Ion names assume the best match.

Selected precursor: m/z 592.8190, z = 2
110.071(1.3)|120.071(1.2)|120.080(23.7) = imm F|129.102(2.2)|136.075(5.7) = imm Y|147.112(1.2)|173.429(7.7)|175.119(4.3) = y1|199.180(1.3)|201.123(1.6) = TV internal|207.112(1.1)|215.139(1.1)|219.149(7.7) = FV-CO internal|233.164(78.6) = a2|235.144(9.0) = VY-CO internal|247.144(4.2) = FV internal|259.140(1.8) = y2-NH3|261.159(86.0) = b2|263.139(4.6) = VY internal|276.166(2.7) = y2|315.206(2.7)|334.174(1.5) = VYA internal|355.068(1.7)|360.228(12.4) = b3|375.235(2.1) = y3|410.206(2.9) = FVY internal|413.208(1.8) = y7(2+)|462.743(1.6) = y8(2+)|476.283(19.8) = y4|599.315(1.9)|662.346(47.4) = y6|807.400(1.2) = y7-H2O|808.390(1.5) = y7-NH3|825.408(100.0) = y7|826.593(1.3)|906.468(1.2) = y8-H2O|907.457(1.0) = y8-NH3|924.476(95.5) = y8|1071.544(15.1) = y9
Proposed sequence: IFVYADTVTR
Conf.: very strong
PTMs: none; Chemical formula: C55H85N13O16; Calculated monoisotopic mass: 1183.6237 Da; Error: -0.2 ppm; Intensity explained: 96%; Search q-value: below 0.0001; Order taken from the database: A5-D6

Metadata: Recorded for this sample: material: cell lysate; treatment: vehicle (DMSO); time: 4 h. Digestion was done with trypsin. The peptides were measured on Orbitrap Fusion.